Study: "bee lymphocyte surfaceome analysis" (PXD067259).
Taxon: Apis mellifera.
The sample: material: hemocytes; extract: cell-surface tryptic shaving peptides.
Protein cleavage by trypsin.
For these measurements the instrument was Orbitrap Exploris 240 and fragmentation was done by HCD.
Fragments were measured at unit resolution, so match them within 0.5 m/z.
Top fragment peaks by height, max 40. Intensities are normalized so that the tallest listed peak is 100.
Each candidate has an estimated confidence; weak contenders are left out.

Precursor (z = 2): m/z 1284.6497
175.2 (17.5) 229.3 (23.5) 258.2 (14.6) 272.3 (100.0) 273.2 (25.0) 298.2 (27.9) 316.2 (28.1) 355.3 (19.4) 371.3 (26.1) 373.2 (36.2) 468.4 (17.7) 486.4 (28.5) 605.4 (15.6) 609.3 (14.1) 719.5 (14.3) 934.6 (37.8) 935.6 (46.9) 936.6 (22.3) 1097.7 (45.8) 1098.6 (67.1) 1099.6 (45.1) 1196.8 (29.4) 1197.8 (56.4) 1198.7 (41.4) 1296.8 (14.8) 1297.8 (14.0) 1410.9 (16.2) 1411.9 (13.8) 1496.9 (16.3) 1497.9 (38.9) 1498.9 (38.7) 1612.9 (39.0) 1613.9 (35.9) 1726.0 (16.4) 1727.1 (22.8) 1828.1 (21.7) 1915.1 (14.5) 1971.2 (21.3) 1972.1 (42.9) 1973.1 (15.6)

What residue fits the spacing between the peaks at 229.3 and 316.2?
The match is serine (S): gap 86.9, residue mass 87.0.

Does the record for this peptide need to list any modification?
No, none to report.

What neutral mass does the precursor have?
Subtract 1.00728 from the m/z and multiply the result by 2: 2567.285 Da.

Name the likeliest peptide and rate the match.
IDSLGLGSTLDSNVVYSQNSFVPR (0.98)

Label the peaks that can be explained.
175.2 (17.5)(y1) 229.3 (23.5)(b2) 258.2 (14.6)(?) 272.3 (100.0)(y2) 273.2 (25.0)(?) 298.2 (27.9)(b3-H2O) 316.2 (28.1)(b3) 355.3 (19.4)(?) 371.3 (26.1)(y3) 373.2 (36.2)(?) 468.4 (17.7)(b5-H2O) 486.4 (28.5)(b5) 605.4 (15.6)(y5) 609.3 (14.1)(?) 719.5 (14.3)(y6) 934.6 (37.8)(y8) 935.6 (46.9)(?) 936.6 (22.3)(?) 1097.7 (45.8)(y9) 1098.6 (67.1)(?) 1099.6 (45.1)(?) 1196.8 (29.4)(y10) 1197.8 (56.4)(?) 1198.7 (41.4)(?) 1296.8 (14.8)(?) 1297.8 (14.0)(?) 1410.9 (16.2)(?) 1411.9 (13.8)(?) 1496.9 (16.3)(y13) 1497.9 (38.9)(?) 1498.9 (38.7)(?) 1612.9 (39.0)(?) 1613.9 (35.9)(?) 1726.0 (16.4)(?) 1727.1 (22.8)(?) 1828.1 (21.7)(?) 1915.1 (14.5)(?) 1971.2 (21.3)(?) 1972.1 (42.9)(?) 1973.1 (15.6)(?)

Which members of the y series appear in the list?
y1, y2, y3, y5, y6, y8, y9, y10 and y13.

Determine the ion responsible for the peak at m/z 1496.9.
The peak at m/z 1496.9 is assigned to y13, which represents the last 13 residues (SNVVYSQNSFVPR), charge 1+.

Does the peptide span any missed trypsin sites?
Zero.